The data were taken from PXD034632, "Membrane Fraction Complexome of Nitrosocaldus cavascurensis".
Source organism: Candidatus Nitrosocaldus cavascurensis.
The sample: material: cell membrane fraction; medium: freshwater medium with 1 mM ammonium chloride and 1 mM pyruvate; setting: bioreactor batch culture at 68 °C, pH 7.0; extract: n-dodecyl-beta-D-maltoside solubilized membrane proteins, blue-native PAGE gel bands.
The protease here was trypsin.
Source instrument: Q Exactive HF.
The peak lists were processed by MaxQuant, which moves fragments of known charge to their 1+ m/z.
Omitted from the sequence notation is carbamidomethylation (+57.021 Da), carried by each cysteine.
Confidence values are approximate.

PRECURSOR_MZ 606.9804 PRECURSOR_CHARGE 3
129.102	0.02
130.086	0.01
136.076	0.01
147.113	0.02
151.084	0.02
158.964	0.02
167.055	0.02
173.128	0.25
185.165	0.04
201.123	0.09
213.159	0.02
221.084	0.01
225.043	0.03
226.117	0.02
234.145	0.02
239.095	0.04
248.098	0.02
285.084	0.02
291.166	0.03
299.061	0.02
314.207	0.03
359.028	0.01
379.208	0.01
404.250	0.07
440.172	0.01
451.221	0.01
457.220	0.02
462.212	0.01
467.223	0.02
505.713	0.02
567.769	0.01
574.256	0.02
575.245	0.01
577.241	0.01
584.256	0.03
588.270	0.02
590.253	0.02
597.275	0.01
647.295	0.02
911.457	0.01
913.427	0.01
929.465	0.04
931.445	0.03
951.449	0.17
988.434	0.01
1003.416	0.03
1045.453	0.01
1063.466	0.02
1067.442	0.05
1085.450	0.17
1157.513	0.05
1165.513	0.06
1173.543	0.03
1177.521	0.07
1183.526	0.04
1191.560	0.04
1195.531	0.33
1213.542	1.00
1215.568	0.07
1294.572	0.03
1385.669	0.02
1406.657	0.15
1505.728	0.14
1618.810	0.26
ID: SILVLCIDRDDDIGSK, near certain, 99%
Modifications: only the fixed ones | Theoretical neutral mass: 1817.9193 Da | Precursor error: +0.0 ppm | Share of listed intensity explained: 29% | Backbone bonds with an ion: 8 of 15 | Measured neutral mass: 1817.919 Da
Peaks accounted for:
129.102	0.02 y1-H2O
130.086	0.01 y1-NH3
136.076	0.01 none
147.113	0.02 y1
151.084	0.02 none
158.964	0.02 none
167.055	0.02 none
173.128	0.25 a2
185.165	0.04 none
201.123	0.09 b2
213.159	0.02 none
221.084	0.01 none
225.043	0.03 none
226.117	0.02 none
234.145	0.02 y2
239.095	0.04 none
248.098	0.02 none
285.084	0.02 none
291.166	0.03 y3
299.061	0.02 none
314.207	0.03 b3
359.028	0.01 none
379.208	0.01 none
404.250	0.07 y4
440.172	0.01 none
451.221	0.01 none
457.220	0.02 none
462.212	0.01 none
467.223	0.02 none
505.713	0.02 none
567.769	0.01 none
574.256	0.02 none
575.245	0.01 none
577.241	0.01 none
584.256	0.03 none
588.270	0.02 none
590.253	0.02 none
597.275	0.01 none
647.295	0.02 y11++
911.457	0.01 none
913.427	0.01 none
929.465	0.04 none
931.445	0.03 none
951.449	0.17 none
988.434	0.01 none
1003.416	0.03 none
1045.453	0.01 none
1063.466	0.02 none
1067.442	0.05 none
1085.450	0.17 none
1157.513	0.05 none
1165.513	0.06 none
1173.543	0.03 none
1177.521	0.07 none
1183.526	0.04 none
1191.560	0.04 none
1195.531	0.33 none
1213.542	1.00 none
1215.568	0.07 none
1294.572	0.03 none
1385.669	0.02 none
1406.657	0.15 y12
1505.728	0.14 y13
1618.810	0.26 y14